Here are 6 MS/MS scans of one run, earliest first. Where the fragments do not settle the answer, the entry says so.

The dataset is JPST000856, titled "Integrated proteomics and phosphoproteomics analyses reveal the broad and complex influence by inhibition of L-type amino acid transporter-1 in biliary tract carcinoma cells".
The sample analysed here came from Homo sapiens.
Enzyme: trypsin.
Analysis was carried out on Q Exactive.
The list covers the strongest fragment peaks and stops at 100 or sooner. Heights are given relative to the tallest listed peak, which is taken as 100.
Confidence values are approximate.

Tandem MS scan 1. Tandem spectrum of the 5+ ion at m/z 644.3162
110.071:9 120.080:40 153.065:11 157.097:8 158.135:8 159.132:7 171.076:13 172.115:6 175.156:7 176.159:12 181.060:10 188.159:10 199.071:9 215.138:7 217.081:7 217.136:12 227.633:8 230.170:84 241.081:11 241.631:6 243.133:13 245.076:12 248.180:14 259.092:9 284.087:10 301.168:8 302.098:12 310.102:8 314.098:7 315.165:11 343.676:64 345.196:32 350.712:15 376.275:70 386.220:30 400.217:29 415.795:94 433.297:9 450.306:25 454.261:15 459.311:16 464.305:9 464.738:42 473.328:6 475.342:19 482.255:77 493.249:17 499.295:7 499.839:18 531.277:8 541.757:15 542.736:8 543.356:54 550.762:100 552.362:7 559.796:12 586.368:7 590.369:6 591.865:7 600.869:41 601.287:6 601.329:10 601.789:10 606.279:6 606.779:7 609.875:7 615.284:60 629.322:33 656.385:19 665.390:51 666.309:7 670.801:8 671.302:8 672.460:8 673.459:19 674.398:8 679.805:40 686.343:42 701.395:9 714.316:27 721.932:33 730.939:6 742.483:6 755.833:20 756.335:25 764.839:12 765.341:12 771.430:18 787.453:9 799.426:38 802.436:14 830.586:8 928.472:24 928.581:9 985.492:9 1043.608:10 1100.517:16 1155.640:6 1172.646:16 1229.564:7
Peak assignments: 376.275 y1 +K[TMT6plex], 830.586 y3 +PK[TMT6plex], 415.795 y3++, 499.295 y4++ +S[Phospho], 345.196 b1 +[TMT6plex]-D, 482.255 b2 +H, 241.631 b2++, 629.322 b3 +F, 315.165 b3++, 686.343 b4 +G, 343.676 b4++, 799.426 b5 +L, 400.217 b5++, 928.472 b6 +E, 464.738 b6++, 985.492 b7 +G, 493.249 b7++, 1100.517 b8 +D, 550.762 b8++, 1229.564 b9 +E, 615.284 b9++, 679.805 b10++ +E, 450.306 y4-H3PO4++, 499.839 y5-H3PO4++, 543.356 y6-H3PO4++, 600.869 y7-H3PO4++, 665.390 y8-H3PO4++, 721.932 y9-H3PO4++, 787.453 y10-H3PO4++, 541.757 b8-H2O++, 606.279 b9-H2O++, 670.801 b10-H2O++, 714.316 b11-H2O++, 764.839 b12-H2O++, 454.261 a2, 601.329 a3, 771.430 a5, 199.071 int. ES-H2O, 215.138 int. LE-CO, 217.081 int. ES, 241.081 int. EE-H2O, 243.133 int. LE, 245.076 int. DE, 259.092 int. EE, 284.087 int. EGD-H2O, 302.098 int. EGD, 110.071 immonium H, 120.080 immonium F, 230.170 intact tag, 606.779 b9-H2O++ iso1, 671.302 b10-H2O++ iso1, 765.341 b12-H2O++ iso1
Best match: [TMT6plex]-DHFGLEGDEESTMLEDSVS[Phospho]PK[TMT6plex]K[TMT6plex] - 0.98
Modifications: a TMT 6/10/11-plex tag on the N-terminus, phosphorylation on S19, a TMT 6/10/11-plex tag on K21 and a TMT 6/10/11-plex tag on K22; Elemental formula: C127[13C]12H221N29[15N]3O50PS; Matched intensity: 73%; Stretches of unproven order: S11-V18, P20-K21

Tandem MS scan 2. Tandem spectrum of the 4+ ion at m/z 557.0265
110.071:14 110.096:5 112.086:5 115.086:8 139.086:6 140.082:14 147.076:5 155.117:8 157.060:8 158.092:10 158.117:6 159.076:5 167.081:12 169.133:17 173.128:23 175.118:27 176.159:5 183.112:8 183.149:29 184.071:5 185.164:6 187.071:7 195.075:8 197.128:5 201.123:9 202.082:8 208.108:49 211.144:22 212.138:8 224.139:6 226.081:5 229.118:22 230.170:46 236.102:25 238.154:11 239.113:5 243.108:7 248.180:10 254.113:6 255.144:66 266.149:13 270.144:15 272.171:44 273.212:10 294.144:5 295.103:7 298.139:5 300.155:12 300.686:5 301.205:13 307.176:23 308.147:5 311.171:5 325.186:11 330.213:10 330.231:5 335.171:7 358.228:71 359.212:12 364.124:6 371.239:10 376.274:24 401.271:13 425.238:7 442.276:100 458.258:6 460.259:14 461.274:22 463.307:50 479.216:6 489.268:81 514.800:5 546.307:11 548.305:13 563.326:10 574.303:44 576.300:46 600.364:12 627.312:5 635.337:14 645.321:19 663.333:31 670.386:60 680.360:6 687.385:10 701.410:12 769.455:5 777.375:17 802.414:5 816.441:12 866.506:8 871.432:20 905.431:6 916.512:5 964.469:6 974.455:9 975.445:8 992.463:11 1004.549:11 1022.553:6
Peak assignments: 175.118 y1 +R, 272.171 y2 +P, 371.239 y3 +V, 442.276 y4 +A, 670.386 y6 +LD, 769.455 y7 +V, 866.506 y8 +P, 301.205 b1 +[TMT6plex]-A, 358.228 b2 +G, 489.268 b3 +M, 576.300 b4 +S, 663.333 b5 +S, 777.375 b6 +N, 905.431 b7 +Q, 992.463 b8 +S, 158.092 y1-NH3, 255.144 y2-NH3, 1022.553 y10-H3PO4, 645.321 b5-H2O, 974.455 b8-H2O, 975.445 b8-NH3, 273.212 a1, 330.231 a2, 461.274 a3, 548.305 a4, 635.337 a5, 964.469 a8, 159.076 int. DA-CO, 169.133 int. PV-CO, 173.128 int. SI-CO, 183.112 int. SI-H2O, 184.071 int. SN-H2O, 187.071 int. DA, 197.128 int. PV, 201.123 int. SI, 202.082 int. SN, 229.118 int. LD, 243.108 int. NQ, 300.155 int. LDA, 364.124 int. S[Phospho]PV, 425.238 int. PVLD, 112.086 immonium R-NH3, 230.170 intact tag
Best match: [TMT6plex]-AGMSSNQSISS[Phospho]PVLDAVPR - 0.60; alternatively [TMT6plex]-AGMSSNQSIS[Phospho]SPVLDAVPR - 0.35
The site of the modification is ambiguous.

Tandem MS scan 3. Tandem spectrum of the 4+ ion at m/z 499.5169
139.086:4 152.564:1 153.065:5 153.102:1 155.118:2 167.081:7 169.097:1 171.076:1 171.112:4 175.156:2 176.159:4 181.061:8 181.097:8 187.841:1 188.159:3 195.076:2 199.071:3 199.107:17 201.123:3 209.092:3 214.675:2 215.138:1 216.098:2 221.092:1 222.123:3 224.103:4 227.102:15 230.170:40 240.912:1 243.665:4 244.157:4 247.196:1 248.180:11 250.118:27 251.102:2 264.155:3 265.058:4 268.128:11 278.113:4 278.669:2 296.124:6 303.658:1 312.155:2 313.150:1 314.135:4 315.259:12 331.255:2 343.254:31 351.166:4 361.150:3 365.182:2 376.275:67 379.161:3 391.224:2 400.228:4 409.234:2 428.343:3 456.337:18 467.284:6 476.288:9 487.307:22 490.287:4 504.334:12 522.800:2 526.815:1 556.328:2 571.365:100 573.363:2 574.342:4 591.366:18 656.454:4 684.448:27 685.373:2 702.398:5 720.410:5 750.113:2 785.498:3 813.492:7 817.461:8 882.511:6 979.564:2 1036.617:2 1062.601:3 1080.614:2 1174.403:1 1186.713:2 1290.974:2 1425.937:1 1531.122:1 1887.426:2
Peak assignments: 376.275 y1 +K[TMT6plex], 504.334 y2 +Q, 591.366 y3 +S, 720.410 y4 +E, 817.461 y5 +P, 409.234 y5++, 343.254 b1 +[TMT6plex]-L, 456.337 b2 +I, 571.365 b3 +D, 684.448 b4 +L, 813.492 b5 +E, 487.307 y2-NH3, 244.157 y2-NH3++, 574.342 y3-NH3, 702.398 y4-H2O, 400.228 y5-H2O++, 882.511 b6-H3PO4, 979.564 b7-H3PO4, 1080.614 b8-H3PO4, 315.259 a1, 428.343 a2, 656.454 a4, 785.498 a5, 171.112 int. PT-CO, 181.097 int. PT-H2O, 199.107 int. PT, 209.092 int. PE-H2O, 216.098 int. SQ, 227.102 int. PE, 265.058 int. S[Phospho]P, 296.124 int. PES-H2O, 314.135 int. PES, 230.170 intact tag
Best match: [TMT6plex]-LIDLES[Phospho]PTPESQK[TMT6plex] - 0.95
Modifications: a TMT 6/10/11-plex tag on the N-terminus, phosphorylation on S6 and a TMT 6/10/11-plex tag on K13; Elemental formula: C79[13C]8H146N17[15N]2O31P; Matched intensity: 71%; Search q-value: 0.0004; Stretches of unproven order: S6-T8

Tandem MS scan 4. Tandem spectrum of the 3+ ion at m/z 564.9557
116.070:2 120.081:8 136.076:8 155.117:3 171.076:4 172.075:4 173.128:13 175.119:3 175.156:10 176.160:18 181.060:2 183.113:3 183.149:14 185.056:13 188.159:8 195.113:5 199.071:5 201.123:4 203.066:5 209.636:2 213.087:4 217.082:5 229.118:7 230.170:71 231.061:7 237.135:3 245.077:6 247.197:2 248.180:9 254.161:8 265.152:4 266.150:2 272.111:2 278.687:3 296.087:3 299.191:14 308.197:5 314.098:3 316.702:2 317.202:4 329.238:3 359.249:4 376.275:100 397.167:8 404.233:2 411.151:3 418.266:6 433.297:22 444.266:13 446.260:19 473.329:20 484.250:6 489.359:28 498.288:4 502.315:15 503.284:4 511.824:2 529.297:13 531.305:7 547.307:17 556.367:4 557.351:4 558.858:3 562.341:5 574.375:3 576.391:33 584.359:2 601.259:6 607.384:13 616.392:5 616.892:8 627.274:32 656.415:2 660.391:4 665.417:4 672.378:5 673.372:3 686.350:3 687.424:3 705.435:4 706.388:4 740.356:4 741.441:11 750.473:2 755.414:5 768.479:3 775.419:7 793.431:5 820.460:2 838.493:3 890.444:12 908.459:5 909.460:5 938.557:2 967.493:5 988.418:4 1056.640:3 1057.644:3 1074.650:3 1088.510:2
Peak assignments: 376.275 y1 +K[TMT6plex], 489.359 y2 +L, 576.391 y3 +S, 705.435 y4 +E, 820.460 y5 +D, 397.167 b1 +[TMT6plex]-S[Phospho], 988.418 b6, 359.249 y1-NH3, 687.424 y4-H2O, 446.260 b2-H3PO4, 547.307 b3-H3PO4, 627.274 b3-H2O, 660.391 b4-H3PO4, 740.356 b4-H2O, 775.419 b5-H3PO4, 890.444 b6-H3PO4, 120.081 immonium F, 230.170 intact tag
Best match: [TMT6plex]-S[Phospho]FTLDDESLK[TMT6plex] - 0.98
Modifications: a TMT 6/10/11-plex tag on the N-terminus, phosphorylation on S1 and a TMT 6/10/11-plex tag on K10; Elemental formula: C66[13C]8H120N13[15N]2O27P; Matched intensity: 43%; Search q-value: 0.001; Stretches of unproven order: F2-D5

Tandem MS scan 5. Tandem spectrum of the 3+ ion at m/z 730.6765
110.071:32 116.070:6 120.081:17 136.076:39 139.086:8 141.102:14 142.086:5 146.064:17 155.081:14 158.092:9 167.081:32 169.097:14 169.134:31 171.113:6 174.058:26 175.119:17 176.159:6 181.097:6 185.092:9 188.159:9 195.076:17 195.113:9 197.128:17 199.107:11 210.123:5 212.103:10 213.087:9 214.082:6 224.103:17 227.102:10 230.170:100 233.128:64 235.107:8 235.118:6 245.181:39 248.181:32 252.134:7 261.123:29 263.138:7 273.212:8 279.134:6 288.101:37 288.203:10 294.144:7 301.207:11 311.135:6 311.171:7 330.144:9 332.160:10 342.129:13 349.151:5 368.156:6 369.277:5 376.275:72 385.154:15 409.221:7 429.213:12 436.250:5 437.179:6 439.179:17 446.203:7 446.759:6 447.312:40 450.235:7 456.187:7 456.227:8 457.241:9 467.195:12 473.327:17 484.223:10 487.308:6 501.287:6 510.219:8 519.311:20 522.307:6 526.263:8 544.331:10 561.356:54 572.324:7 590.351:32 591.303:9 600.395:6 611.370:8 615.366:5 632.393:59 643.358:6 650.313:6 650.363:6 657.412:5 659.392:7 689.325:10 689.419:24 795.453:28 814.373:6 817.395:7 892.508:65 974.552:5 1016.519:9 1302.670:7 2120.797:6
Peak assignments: 376.275 y1 +K[TMT6plex], 447.312 y2 +A, 561.356 y3 +N, 632.393 y4 +A, 795.453 y5 +Y, 892.508 y6 +P, 446.759 y6++, 174.058 b1 +[Acetyl]-M, 288.101 b2 +N, 385.154 b3 +P, 484.223 b4 +V, 544.331 y3-NH3, 615.366 y4-NH3, 974.552 y7-NH3, 467.195 b4-NH3, 146.064 a1, 456.227 a4, 311.171 int. NPV, 332.160 int. PYA, 349.151 int. YAN, 446.203 int. PYAN, 136.076 immonium Y, 230.170 intact tag
Best match: [Acetyl]-MNPVYS[Phospho]PGSSGVPYANAK[TMT6plex] - 0.70; alternatively [Acetyl]-MNPVYSPGS[Phospho]SGVPYANAK[TMT6plex] - 0.15; alternatively [Acetyl]-MNPVYSPGSS[Phospho]GVPYANAK[TMT6plex] - 0.10
The site of the modification is ambiguous.

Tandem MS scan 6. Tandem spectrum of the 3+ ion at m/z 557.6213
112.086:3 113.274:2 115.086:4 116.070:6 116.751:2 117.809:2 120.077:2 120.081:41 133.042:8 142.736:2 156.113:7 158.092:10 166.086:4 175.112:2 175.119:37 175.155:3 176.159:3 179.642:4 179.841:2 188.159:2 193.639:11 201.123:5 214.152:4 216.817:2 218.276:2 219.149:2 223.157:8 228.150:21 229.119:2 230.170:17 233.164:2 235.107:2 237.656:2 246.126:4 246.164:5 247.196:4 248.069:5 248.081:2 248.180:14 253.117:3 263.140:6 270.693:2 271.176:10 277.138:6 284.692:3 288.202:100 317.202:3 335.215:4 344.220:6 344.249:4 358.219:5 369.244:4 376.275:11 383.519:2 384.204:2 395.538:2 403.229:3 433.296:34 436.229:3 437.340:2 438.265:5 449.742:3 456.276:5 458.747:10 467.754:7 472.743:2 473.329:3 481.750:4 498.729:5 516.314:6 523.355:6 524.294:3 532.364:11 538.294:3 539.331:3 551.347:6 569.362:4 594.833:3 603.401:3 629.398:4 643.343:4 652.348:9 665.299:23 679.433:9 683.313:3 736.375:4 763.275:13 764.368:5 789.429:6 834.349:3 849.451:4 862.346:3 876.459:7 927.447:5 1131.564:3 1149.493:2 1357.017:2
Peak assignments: 175.119 y1 +R, 288.202 y2 +L, 403.229 y3 +D, 516.314 y4 +L, 629.398 y5 +L, 789.429 y6 +C[Carbamidomethyl], 876.459 y7 +S, 193.639 b1++ +[TMT6plex]-R, 277.138 b2++ +S[Phospho], 158.092 y1-NH3, 271.176 y2-NH3, 228.150 b2-H3PO4++, 284.692 b3-H3PO4++, 472.743 b6-H3PO4++, 643.343 b9-H3PO4++, 112.086 immonium R-NH3, 133.042 immonium C(cam), 230.170 intact tag
Best match: [TMT6plex]-RS[Phospho]LESC[Carbamidomethyl]LLDLR - 0.95; alternatively [TMT6plex]-RSLES[Phospho]C[Carbamidomethyl]LLDLR - 0.05
The site of the modification is ambiguous.
Modifications: a TMT 6/10/11-plex tag on the N-terminus, phosphorylation on S2 and carbamidomethylation on C6; Elemental formula: C64[13C]4H121N19[15N]O24PS; Matched intensity: 38%; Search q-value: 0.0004; Stretches of unproven order: L3-E4